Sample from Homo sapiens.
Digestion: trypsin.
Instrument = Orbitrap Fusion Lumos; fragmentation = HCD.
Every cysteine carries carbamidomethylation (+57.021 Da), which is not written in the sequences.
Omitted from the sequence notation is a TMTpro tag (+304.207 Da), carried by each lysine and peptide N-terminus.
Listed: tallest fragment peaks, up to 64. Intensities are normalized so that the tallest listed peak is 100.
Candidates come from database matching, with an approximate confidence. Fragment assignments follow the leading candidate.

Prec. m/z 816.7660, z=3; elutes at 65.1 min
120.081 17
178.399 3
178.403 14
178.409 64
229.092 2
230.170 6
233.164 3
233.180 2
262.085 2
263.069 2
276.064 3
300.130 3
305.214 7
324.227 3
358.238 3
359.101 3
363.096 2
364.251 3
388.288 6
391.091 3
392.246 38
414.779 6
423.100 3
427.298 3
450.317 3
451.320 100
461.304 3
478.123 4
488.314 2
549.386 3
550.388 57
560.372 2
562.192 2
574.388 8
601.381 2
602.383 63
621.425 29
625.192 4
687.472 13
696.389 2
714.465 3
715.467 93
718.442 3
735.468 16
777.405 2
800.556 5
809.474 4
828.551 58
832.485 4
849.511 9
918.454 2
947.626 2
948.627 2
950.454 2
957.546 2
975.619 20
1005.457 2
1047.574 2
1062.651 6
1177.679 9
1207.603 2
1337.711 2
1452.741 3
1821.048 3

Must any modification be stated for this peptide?
Yes. To be listed: oxidation on M11.

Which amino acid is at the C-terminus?
K, that is, lysine.

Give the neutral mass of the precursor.
The calculation (m/z − 1.00728) × 3 returns 2447.276 Da.

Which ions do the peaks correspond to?
- y1 +K, 451.320
- y2 +V, 550.388
- y3 +A, 621.425
- y4 +N, 735.468
- y5 +N, 849.511
- b1 +S, 392.246
- b3 +PL, 602.383
- b4 +I, 715.467
- b5 +I, 828.551
- b6 +F, 975.619
- b7 +S, 1062.651
- b8 +D, 1177.679
- b9 +C, 1337.711
- b10 +D, 1452.741
- y4-NH3, 718.442
- y5-NH3, 832.485
- y7-CH4SO, 1047.574
- y8-CH4SO, 1207.603
- a1, 364.251
- a2, 461.304
- a3, 574.388
- a4, 687.472
- a5, 800.556
- a6, 947.626
- int(NN), 229.092
- int(M[+15.9949]N), 262.085
- int(DM[+15.9949]), 263.069
- int(DC), 276.064
- int(NNA), 300.130
- int(PLI), 324.227
- int(SDC), 363.096
- int(DCD), 391.091
- int(CDM[+15.9949]), 423.100
- int(SDCD), 478.123
- immonium F, 120.081
- cleaved tag, 305.214
- a6 13C, 948.627

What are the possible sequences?
SPLIIFSDCDM[+15.9949]NNAVK (firm)

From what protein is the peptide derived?
4-trimethylaminobutyraldehyde dehydrogenase (ALDH9A1, P49189), residues 259 to 274.

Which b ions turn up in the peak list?
b1, b3, b4, b5, b6, b7, b8, b9 and b10.

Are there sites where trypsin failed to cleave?
No missed cleavages.